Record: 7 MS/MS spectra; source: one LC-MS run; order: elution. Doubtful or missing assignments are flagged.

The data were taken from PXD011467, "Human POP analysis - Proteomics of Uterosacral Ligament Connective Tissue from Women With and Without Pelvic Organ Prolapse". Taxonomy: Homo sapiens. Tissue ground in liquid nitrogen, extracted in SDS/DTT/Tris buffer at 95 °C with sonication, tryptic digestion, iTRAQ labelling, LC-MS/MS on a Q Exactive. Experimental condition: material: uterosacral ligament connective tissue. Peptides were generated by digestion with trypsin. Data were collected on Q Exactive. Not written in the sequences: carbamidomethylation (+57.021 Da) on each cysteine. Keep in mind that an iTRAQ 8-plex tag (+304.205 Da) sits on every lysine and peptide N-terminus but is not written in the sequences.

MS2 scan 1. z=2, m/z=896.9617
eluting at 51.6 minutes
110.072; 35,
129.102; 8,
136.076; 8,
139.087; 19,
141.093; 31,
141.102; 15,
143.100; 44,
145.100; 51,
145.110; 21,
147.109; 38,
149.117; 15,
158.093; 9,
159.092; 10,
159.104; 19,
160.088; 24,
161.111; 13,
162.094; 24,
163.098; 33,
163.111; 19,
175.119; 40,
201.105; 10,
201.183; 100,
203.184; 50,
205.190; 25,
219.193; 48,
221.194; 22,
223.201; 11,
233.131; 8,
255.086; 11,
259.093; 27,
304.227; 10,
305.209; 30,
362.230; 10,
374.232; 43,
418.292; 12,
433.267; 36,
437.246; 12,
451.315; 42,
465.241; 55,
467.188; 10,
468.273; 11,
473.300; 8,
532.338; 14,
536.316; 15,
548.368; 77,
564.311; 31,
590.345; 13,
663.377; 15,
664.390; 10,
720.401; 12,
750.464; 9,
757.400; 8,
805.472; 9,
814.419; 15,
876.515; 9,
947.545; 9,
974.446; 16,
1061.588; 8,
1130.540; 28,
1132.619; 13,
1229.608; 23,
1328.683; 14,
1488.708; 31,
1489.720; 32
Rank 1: CVVGVCGPGLWER (prob. 0.99)
Elemental formula: C71[13C]7H125N22[15N]O21S2; Bonds covered: 8 of 12; Protein: Extracellular superoxide dismutase [Cu-Zn] (SOD3, P08294); Residues: 208-220; Order not fixed by the main ion series: P8-E12
Ion assignments:
110.072; 35 n/a,
129.102; 8 n/a,
136.076; 8 n/a,
139.087; 19 n/a,
141.093; 31 n/a,
141.102; 15 n/a,
143.100; 44 n/a,
145.100; 51 n/a,
145.110; 21 n/a,
147.109; 38 n/a,
149.117; 15 n/a,
158.093; 9 y1-NH3,
159.092; 10 W immonium,
159.104; 19 n/a,
160.088; 24 n/a,
161.111; 13 n/a,
162.094; 24 n/a,
163.098; 33 n/a,
163.111; 19 n/a,
175.119; 40 y1,
201.105; 10 n/a,
201.183; 100 n/a,
203.184; 50 n/a,
205.190; 25 n/a,
219.193; 48 n/a,
221.194; 22 n/a,
223.201; 11 n/a,
233.131; 8 n/a,
255.086; 11 n/a,
259.093; 27 n/a,
304.227; 10 n/a,
305.209; 30 n/a,
362.230; 10 n/a,
374.232; 43 n/a,
418.292; 12 n/a,
433.267; 36 n/a,
437.246; 12 a1,
451.315; 42 n/a,
465.241; 55 b1,
467.188; 10 n/a,
468.273; 11 n/a,
473.300; 8 n/a,
532.338; 14 n/a,
536.316; 15 a2,
548.368; 77 n/a,
564.311; 31 b2,
590.345; 13 n/a,
663.377; 15 b3,
664.390; 10 n/a,
720.401; 12 b4,
750.464; 9 n/a,
757.400; 8 y6,
805.472; 9 n/a,
814.419; 15 y7,
876.515; 9 n/a,
947.545; 9 n/a,
974.446; 16 y8,
1061.588; 8 n/a,
1130.540; 28 y10,
1132.619; 13 n/a,
1229.608; 23 y11,
1328.683; 14 y12,
1488.708; 31 n/a,
1489.720; 32 n/a

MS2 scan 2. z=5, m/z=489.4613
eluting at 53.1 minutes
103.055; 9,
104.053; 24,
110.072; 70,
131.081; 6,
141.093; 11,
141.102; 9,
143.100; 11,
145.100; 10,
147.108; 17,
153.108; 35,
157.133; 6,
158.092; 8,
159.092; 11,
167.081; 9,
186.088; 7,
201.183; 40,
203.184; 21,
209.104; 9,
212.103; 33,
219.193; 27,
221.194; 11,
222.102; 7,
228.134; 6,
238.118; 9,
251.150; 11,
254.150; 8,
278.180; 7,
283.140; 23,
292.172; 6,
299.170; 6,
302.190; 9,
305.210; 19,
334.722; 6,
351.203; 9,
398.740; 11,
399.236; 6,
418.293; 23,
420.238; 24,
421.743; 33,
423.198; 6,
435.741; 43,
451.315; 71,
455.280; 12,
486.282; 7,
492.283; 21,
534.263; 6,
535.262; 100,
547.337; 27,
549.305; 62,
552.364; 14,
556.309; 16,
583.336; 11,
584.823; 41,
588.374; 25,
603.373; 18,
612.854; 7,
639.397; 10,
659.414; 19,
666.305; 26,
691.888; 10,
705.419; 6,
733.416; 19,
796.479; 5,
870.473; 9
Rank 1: DDMPNALSALSDLHAHK (prob. 0.99)
Elemental formula: C91[13C]14H171N29[15N]2O33S; Bonds covered: 11 of 16; Protein: Hemoglobin subunit alpha (HBA1, P69905); Residues: 75-91; Order not fixed by the main ion series: P4-L7, S8-A9, S11-D12
Ion assignments:
103.055; 9 n/a,
104.053; 24 M immonium,
110.072; 70 H immonium,
131.081; 6 n/a,
141.093; 11 n/a,
141.102; 9 n/a,
143.100; 11 n/a,
145.100; 10 n/a,
147.108; 17 n/a,
153.108; 35 n/a,
157.133; 6 n/a,
158.092; 8 n/a,
159.092; 11 n/a,
167.081; 9 n/a,
186.088; 7 n/a,
201.183; 40 n/a,
203.184; 21 n/a,
209.104; 9 n/a,
212.103; 33 n/a,
219.193; 27 n/a,
221.194; 11 n/a,
222.102; 7 n/a,
228.134; 6 n/a,
238.118; 9 n/a,
251.150; 11 n/a,
254.150; 8 n/a,
278.180; 7 n/a,
283.140; 23 PNA internal,
292.172; 6 n/a,
299.170; 6 NAL internal,
302.190; 9 n/a,
305.210; 19 tag ion,
334.722; 6 n/a,
351.203; 9 n/a,
398.740; 11 y4(2+),
399.236; 6 n/a,
418.293; 23 n/a,
420.238; 24 b1,
421.743; 33 n/a,
423.198; 6 n/a,
435.741; 43 n/a,
451.315; 71 y1,
455.280; 12 y5(2+),
486.282; 7 n/a,
492.283; 21 n/a,
534.263; 6 n/a,
535.262; 100 b2,
547.337; 27 n/a,
549.305; 62 n/a,
552.364; 14 n/a,
556.309; 16 y7(2+),
583.336; 11 n/a,
584.823; 41 n/a,
588.374; 25 y2,
603.373; 18 n/a,
612.854; 7 y8(2+),
639.397; 10 n/a,
659.414; 19 y3,
666.305; 26 b3,
691.888; 10 y10(2+),
705.419; 6 n/a,
733.416; 19 n/a,
796.479; 5 y4,
870.473; 9 n/a

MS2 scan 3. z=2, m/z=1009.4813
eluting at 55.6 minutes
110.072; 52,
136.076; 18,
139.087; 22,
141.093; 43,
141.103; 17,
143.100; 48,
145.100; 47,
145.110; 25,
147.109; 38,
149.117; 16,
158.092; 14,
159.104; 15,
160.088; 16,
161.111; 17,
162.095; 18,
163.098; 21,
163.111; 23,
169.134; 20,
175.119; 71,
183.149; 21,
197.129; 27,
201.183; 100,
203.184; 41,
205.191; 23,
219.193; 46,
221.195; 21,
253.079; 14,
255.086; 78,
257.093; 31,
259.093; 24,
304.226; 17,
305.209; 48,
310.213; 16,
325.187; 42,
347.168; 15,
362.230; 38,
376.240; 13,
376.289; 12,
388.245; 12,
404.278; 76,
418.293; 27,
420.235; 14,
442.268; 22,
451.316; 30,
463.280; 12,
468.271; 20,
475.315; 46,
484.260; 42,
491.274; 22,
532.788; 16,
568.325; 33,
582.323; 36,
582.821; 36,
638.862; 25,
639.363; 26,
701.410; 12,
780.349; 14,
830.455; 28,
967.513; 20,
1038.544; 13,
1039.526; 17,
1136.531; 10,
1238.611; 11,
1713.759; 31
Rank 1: GECQ(+0.98)AEGVLFFQGDR (prob. 0.80); or something unlisted (prob. 0.20)
Ion assignments:
110.072; 52 n/a,
136.076; 18 n/a,
139.087; 22 n/a,
141.093; 43 n/a,
141.103; 17 n/a,
143.100; 48 n/a,
145.100; 47 n/a,
145.110; 25 n/a,
147.109; 38 n/a,
149.117; 16 n/a,
158.092; 14 y1-NH3,
159.104; 15 n/a,
160.088; 16 n/a,
161.111; 17 n/a,
162.095; 18 n/a,
163.098; 21 n/a,
163.111; 23 n/a,
169.134; 20 n/a,
175.119; 71 y1,
183.149; 21 n/a,
197.129; 27 n/a,
201.183; 100 n/a,
203.184; 41 n/a,
205.191; 23 n/a,
219.193; 46 n/a,
221.195; 21 n/a,
253.079; 14 n/a,
255.086; 78 n/a,
257.093; 31 n/a,
259.093; 24 n/a,
304.226; 17 n/a,
305.209; 48 n/a,
310.213; 16 n/a,
325.187; 42 n/a,
347.168; 15 y3,
362.230; 38 b1,
376.240; 13 n/a,
376.289; 12 n/a,
388.245; 12 n/a,
404.278; 76 n/a,
418.293; 27 n/a,
420.235; 14 n/a,
442.268; 22 n/a,
451.316; 30 n/a,
463.280; 12 a2,
468.271; 20 n/a,
475.315; 46 n/a,
484.260; 42 n/a,
491.274; 22 b2,
532.788; 16 n/a,
568.325; 33 n/a,
582.323; 36 n/a,
582.821; 36 n/a,
638.862; 25 n/a,
639.363; 26 n/a,
701.410; 12 n/a,
780.349; 14 b4,
830.455; 28 n/a,
967.513; 20 n/a,
1038.544; 13 y9,
1039.526; 17 n/a,
1136.531; 10 b8,
1238.611; 11 y11,
1713.759; 31 n/a

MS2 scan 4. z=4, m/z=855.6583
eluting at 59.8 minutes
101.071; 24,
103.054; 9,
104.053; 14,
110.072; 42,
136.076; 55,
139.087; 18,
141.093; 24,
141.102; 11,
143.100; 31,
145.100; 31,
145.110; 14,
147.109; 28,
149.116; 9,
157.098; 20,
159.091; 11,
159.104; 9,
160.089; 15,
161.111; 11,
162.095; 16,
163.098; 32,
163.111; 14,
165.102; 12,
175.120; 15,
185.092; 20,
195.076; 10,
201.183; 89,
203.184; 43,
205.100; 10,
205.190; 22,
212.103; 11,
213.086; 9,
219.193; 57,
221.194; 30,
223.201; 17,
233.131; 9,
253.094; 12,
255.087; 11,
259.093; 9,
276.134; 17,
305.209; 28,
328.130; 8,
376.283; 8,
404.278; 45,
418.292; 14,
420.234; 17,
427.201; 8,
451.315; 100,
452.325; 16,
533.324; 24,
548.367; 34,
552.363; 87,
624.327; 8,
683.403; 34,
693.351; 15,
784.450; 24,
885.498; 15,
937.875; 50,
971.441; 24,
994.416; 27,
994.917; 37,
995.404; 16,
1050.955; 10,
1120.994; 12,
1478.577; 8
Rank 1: VECYDYDNDGSHDLIGTFQTTMTK via the M+1 peak (prob. 0.98)
Elemental formula: C133[13C]14H224N36[15N]2O51S2; Bonds covered: 12 of 23; Protein: Copine-3 (CPNE3, O75131); Residues: 212-235; Order not fixed by the main ion series: Y4-D5, Y6-D13, G16-Q19
Ion assignments:
101.071; 24 Q immonium,
103.054; 9 n/a,
104.053; 14 M immonium,
110.072; 42 H immonium,
136.076; 55 Y immonium,
139.087; 18 n/a,
141.093; 24 n/a,
141.102; 11 n/a,
143.100; 31 n/a,
145.100; 31 n/a,
145.110; 14 n/a,
147.109; 28 n/a,
149.116; 9 n/a,
157.098; 20 n/a,
159.091; 11 n/a,
159.104; 9 n/a,
160.089; 15 n/a,
161.111; 11 n/a,
162.095; 16 n/a,
163.098; 32 n/a,
163.111; 14 n/a,
165.102; 12 n/a,
175.120; 15 n/a,
185.092; 20 n/a,
195.076; 10 n/a,
201.183; 89 n/a,
203.184; 43 n/a,
205.100; 10 n/a,
205.190; 22 n/a,
212.103; 11 n/a,
213.086; 9 n/a,
219.193; 57 n/a,
221.194; 30 n/a,
223.201; 17 n/a,
233.131; 9 n/a,
253.094; 12 n/a,
255.087; 11 n/a,
259.093; 9 n/a,
276.134; 17 n/a,
305.209; 28 tag ion,
328.130; 8 n/a,
376.283; 8 a1,
404.278; 45 b1,
418.292; 14 n/a,
420.234; 17 n/a,
427.201; 8 n/a,
451.315; 100 y1,
452.325; 16 n/a,
533.324; 24 b2,
548.367; 34 n/a,
552.363; 87 y2,
624.327; 8 n/a,
683.403; 34 y3,
693.351; 15 b3,
784.450; 24 y4,
885.498; 15 y5,
937.875; 50 b13(2+),
971.441; 24 b5,
994.416; 27 b14(2+),
994.917; 37 b14(2+) iso1,
995.404; 16 n/a,
1050.955; 10 b15(2+),
1120.994; 12 n/a,
1478.577; 8 n/a

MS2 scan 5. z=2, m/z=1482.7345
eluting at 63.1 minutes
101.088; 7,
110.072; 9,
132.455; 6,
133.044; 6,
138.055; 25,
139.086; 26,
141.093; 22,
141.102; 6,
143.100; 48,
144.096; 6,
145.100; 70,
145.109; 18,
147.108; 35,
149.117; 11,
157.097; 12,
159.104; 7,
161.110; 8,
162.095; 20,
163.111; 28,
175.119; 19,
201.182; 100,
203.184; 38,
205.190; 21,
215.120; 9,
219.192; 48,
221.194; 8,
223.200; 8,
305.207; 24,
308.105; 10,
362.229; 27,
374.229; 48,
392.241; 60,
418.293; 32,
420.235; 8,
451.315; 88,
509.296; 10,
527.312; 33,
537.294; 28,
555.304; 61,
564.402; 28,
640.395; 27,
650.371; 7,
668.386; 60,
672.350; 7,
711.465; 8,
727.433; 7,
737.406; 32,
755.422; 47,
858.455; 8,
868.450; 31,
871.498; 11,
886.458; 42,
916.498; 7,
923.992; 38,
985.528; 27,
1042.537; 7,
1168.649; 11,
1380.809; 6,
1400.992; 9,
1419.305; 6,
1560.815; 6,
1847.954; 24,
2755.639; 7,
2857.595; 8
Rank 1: SYLSMVGSCCTSASPTVCFLK via the M+1 peak (prob. 0.99)
Elemental formula: C113[13C]14H207N31[15N]2O39S4; Bonds covered: 12 of 20; Protein: Vitamin D-binding protein (GC, P02774); Residues: 181-201; Order not fixed by the main ion series: S8-S14, P15-V17
Ion assignments:
101.088; 7 n/a,
110.072; 9 n/a,
132.455; 6 n/a,
133.044; 6 C(cam) immonium,
138.055; 25 n/a,
139.086; 26 n/a,
141.093; 22 n/a,
141.102; 6 n/a,
143.100; 48 n/a,
144.096; 6 n/a,
145.100; 70 n/a,
145.109; 18 n/a,
147.108; 35 n/a,
149.117; 11 n/a,
157.097; 12 VG internal,
159.104; 7 n/a,
161.110; 8 n/a,
162.095; 20 n/a,
163.111; 28 n/a,
175.119; 19 n/a,
201.182; 100 n/a,
203.184; 38 n/a,
205.190; 21 n/a,
215.120; 9 n/a,
219.192; 48 n/a,
221.194; 8 n/a,
223.200; 8 n/a,
305.207; 24 n/a,
308.105; 10 CF internal,
362.229; 27 n/a,
374.229; 48 n/a,
392.241; 60 b1,
418.293; 32 n/a,
420.235; 8 n/a,
451.315; 88 y1,
509.296; 10 n/a,
527.312; 33 a2,
537.294; 28 b2-H2O,
555.304; 61 b2,
564.402; 28 y2,
640.395; 27 a3,
650.371; 7 b3-H2O,
668.386; 60 b3,
672.350; 7 n/a,
711.465; 8 y3,
727.433; 7 n/a,
737.406; 32 b4-H2O,
755.422; 47 b4,
858.455; 8 n/a,
868.450; 31 b5-H2O,
871.498; 11 y4,
886.458; 42 b5,
916.498; 7 n/a,
923.992; 38 n/a,
985.528; 27 b6,
1042.537; 7 b7,
1168.649; 11 y7,
1380.809; 6 n/a,
1400.992; 9 n/a,
1419.305; 6 n/a,
1560.815; 6 n/a,
1847.954; 24 n/a,
2755.639; 7 n/a,
2857.595; 8 n/a

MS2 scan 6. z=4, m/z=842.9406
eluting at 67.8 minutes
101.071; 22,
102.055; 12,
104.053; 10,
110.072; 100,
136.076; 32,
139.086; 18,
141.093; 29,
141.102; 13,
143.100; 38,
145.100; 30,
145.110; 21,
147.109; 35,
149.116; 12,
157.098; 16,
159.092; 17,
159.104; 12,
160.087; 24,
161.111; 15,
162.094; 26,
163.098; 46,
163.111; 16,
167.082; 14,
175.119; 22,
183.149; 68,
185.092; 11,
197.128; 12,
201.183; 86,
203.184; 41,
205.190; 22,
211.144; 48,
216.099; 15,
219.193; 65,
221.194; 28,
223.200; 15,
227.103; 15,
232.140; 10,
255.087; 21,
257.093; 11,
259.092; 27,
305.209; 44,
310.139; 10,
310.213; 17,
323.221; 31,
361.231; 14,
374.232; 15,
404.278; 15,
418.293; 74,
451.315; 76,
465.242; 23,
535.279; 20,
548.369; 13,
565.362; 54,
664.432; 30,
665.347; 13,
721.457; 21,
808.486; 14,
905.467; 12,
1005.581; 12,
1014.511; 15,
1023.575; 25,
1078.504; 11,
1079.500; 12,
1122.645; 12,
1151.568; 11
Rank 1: IFVGSSQVPIVFENTDLHSYVVM(+15.99)NHGR via the M+3 peak (prob. 0.85); or something unlisted (prob. 0.15)
Elemental formula: C144[13C]7H233N40[15N]O44S; Bonds covered: 10 of 26; Protein: Nidogen-1 (NID1, P14543); Residues: 442-468; Order not fixed by the main ion series: S6-Q7, P9-H18, S19-H25
Ion assignments:
101.071; 22 Q immonium,
102.055; 12 E immonium,
104.053; 10 M immonium,
110.072; 100 H immonium,
136.076; 32 Y immonium,
139.086; 18 n/a,
141.093; 29 n/a,
141.102; 13 n/a,
143.100; 38 n/a,
145.100; 30 n/a,
145.110; 21 n/a,
147.109; 35 n/a,
149.116; 12 n/a,
157.098; 16 n/a,
159.092; 17 n/a,
159.104; 12 n/a,
160.087; 24 n/a,
161.111; 15 n/a,
162.094; 26 n/a,
163.098; 46 n/a,
163.111; 16 n/a,
167.082; 14 n/a,
175.119; 22 y1,
183.149; 68 n/a,
185.092; 11 n/a,
197.128; 12 n/a,
201.183; 86 n/a,
203.184; 41 n/a,
205.190; 22 n/a,
211.144; 48 n/a,
216.099; 15 n/a,
219.193; 65 n/a,
221.194; 28 n/a,
223.200; 15 n/a,
227.103; 15 n/a,
232.140; 10 y2,
255.087; 21 n/a,
257.093; 11 n/a,
259.092; 27 n/a,
305.209; 44 n/a,
310.139; 10 n/a,
310.213; 17 VPI internal,
323.221; 31 n/a,
361.231; 14 n/a,
374.232; 15 n/a,
404.278; 15 n/a,
418.293; 74 b1,
451.315; 76 n/a,
465.242; 23 n/a,
535.279; 20 n/a,
548.369; 13 n/a,
565.362; 54 b2,
664.432; 30 b3,
665.347; 13 y6-CH4SO,
721.457; 21 b4,
808.486; 14 b5,
905.467; 12 n/a,
1005.581; 12 n/a,
1014.511; 15 y9-CH4SO,
1023.575; 25 b7,
1078.504; 11 y9,
1079.500; 12 y9 iso1,
1122.645; 12 b8,
1151.568; 11 y10-CH4SO

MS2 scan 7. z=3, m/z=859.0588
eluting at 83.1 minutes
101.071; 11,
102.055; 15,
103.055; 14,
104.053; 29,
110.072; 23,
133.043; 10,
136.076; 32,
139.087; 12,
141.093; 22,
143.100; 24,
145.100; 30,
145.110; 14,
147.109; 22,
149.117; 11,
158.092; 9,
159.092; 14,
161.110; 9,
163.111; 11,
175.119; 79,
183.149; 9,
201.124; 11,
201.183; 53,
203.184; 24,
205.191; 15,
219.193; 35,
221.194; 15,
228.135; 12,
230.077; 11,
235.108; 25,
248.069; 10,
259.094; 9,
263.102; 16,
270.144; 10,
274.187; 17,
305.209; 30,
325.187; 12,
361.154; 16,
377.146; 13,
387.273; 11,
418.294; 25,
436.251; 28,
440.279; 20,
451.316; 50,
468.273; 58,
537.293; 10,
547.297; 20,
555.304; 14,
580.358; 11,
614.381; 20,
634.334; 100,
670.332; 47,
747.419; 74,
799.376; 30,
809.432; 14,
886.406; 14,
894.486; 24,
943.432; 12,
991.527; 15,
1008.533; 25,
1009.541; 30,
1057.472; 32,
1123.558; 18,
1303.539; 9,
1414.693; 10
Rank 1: YSDESGNMDFDNFISCLVR via the M+2 peak (prob. 0.99)
Elemental formula: C103[13C]7H165N28[15N]O38S2; Bonds covered: 17 of 18; Protein: Calpain small subunit 1 (CAPNS1, P04632); Residues: 217-235; Order not fixed by the main ion series: M8-D9
Ion assignments:
101.071; 11 n/a,
102.055; 15 E immonium,
103.055; 14 n/a,
104.053; 29 M immonium,
110.072; 23 n/a,
133.043; 10 C(cam) immonium,
136.076; 32 Y immonium,
139.087; 12 n/a,
141.093; 22 n/a,
143.100; 24 n/a,
145.100; 30 n/a,
145.110; 14 n/a,
147.109; 22 n/a,
149.117; 11 n/a,
158.092; 9 y1-NH3,
159.092; 14 n/a,
161.110; 9 n/a,
163.111; 11 n/a,
175.119; 79 y1,
183.149; 9 n/a,
201.124; 11 IS internal,
201.183; 53 n/a,
203.184; 24 n/a,
205.191; 15 n/a,
219.193; 35 n/a,
221.194; 15 n/a,
228.135; 12 n/a,
230.077; 11 DN internal,
235.108; 25 DF-CO internal,
248.069; 10 SC internal,
259.094; 9 n/a,
263.102; 16 DF internal,
270.144; 10 n/a,
274.187; 17 y2,
305.209; 30 n/a,
325.187; 12 n/a,
361.154; 16 ISC internal,
377.146; 13 FDN internal,
387.273; 11 y3,
418.294; 25 n/a,
436.251; 28 n/a,
440.279; 20 a1,
451.316; 50 n/a,
468.273; 58 b1,
537.293; 10 b2-H2O,
547.297; 20 y4,
555.304; 14 b2,
580.358; 11 n/a,
614.381; 20 n/a,
634.334; 100 y5,
670.332; 47 b3,
747.419; 74 y6,
799.376; 30 b4,
809.432; 14 n/a,
886.406; 14 b5,
894.486; 24 y7,
943.432; 12 b6,
991.527; 15 n/a,
1008.533; 25 y8,
1009.541; 30 y8 iso1,
1057.472; 32 b7,
1123.558; 18 y9,
1303.539; 9 b9,
1414.693; 10 n/a